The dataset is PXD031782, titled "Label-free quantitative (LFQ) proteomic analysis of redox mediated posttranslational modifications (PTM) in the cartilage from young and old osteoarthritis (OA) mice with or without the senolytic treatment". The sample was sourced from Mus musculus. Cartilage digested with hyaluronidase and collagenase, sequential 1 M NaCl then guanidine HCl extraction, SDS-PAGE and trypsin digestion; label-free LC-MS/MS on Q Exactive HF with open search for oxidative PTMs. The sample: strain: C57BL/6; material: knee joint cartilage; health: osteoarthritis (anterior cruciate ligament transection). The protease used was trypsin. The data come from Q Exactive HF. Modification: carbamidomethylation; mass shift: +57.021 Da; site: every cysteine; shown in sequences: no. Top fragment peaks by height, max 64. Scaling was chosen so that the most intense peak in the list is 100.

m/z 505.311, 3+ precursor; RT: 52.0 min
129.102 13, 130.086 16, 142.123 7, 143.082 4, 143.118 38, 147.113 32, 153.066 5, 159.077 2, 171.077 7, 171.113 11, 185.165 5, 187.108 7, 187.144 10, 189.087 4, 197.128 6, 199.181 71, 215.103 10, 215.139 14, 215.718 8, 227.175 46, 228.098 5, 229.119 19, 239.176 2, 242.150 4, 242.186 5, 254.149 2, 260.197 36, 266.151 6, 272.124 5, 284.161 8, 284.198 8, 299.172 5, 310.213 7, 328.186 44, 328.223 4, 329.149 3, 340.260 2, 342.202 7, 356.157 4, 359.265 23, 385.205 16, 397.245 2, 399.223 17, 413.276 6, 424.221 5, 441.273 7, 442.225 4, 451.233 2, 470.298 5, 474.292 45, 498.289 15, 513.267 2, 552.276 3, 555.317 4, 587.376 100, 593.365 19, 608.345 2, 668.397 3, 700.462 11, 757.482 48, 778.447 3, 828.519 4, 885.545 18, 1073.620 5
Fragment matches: 147.113 = y1, 260.197 = y2, 359.265 = y3, 474.292 = y4, 587.376 = y5, 700.462 = y6, 757.482 = y7, 828.519 = y8, 885.545 = y9, 1073.620 = y11, 227.175 = b2, 340.260 = b3, 129.102 = y1-H2O, 130.086 = y1-NH3, 242.186 = y2-H2O, 668.397 = b7-H2O, 199.181 = a2, 143.118 = internal-GI-CO, 159.077 = internal-TG, 171.077 = internal-TS-H2O, 171.113 = internal-GI, 187.108 = internal-DV-CO, 187.144 = internal-LT-CO, 189.087 = internal-TS, 197.128 = internal-LT-H2O, 215.103 = internal-DV, 215.139 = internal-LT, 229.119 = internal-ID, 242.150 = internal-AGI, 284.198 = internal-GII, 299.172 = internal-GAGI, 310.213 = internal-LLT-H2O, 328.186 = internal-IDV, 328.223 = internal-LLT, 342.202 = internal-IID, 399.223 = internal-GIID, 441.273 = internal-IIDV
Rank 1: LLLTSTGAGIIDVIK
Posterior probability: 0.99
Modifications: none | Elemental formula: C69H124N16O21 | Monoisotopic mass: 1512.9127 Da | Intensity explained: 82% | Protein: Chitinase-like protein 3 (Chil3, O35744) | Taxon: Mus musculus | Precursor neutral mass: 1512.911 Da | Order taken from the database: S5-T6